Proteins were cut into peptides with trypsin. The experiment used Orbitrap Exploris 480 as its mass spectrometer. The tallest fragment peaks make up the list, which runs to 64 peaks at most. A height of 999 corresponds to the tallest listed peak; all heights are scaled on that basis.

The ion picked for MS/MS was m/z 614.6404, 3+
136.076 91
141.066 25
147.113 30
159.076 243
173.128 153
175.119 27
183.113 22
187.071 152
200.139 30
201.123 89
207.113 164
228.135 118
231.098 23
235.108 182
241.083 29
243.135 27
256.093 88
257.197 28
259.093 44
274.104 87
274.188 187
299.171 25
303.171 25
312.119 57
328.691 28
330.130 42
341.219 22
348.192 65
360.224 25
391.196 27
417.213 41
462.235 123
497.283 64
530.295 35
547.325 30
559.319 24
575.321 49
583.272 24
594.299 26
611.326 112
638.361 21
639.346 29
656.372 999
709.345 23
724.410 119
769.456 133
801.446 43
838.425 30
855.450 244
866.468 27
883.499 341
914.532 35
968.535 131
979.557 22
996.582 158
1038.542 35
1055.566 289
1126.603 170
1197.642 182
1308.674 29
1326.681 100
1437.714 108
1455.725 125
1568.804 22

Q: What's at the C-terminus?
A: Lysine, i.e. K.

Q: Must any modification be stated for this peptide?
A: The answer is no.

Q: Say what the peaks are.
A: 147.113: y(1) +K; 360.224: y(3) +NV; 497.283: y(4) +H; 611.326: y(5) +N; 724.410: y(6) +I; 855.450: y(7) +M; 968.535: y(8) +L; 1055.566: y(9) +S; 1126.603: y(10) +A; 1197.642: y(11) +A; 1326.681: y(12) +E; 1455.725: y(13) +E; 1568.804: y(14) +I; 187.071: b(2) +DA; 274.104: b(3) +S; 594.299: y(5)-NH3; 838.425: y(7)-NH3; 1038.542: y(9)-NH3; 1308.674: y(12)-H2O; 1437.714: y(13)-H2O; 256.093: b(3)-H2O; 159.076: a(2); 312.119: internal-EEA-H2O; 330.130: internal-EEA

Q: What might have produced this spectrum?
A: DASIEEAASLMINHNVK, almost certain, 99%

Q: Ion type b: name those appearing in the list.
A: b2 and b3.

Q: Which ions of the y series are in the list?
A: y1, y3, y4, y5, y6, y7, y8, y9, y10, y11, y12, y13 and y14.

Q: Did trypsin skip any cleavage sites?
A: None were missed.

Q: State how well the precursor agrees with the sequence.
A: m/z calculated: 614.6402. Resulting error: +0.2 ppm.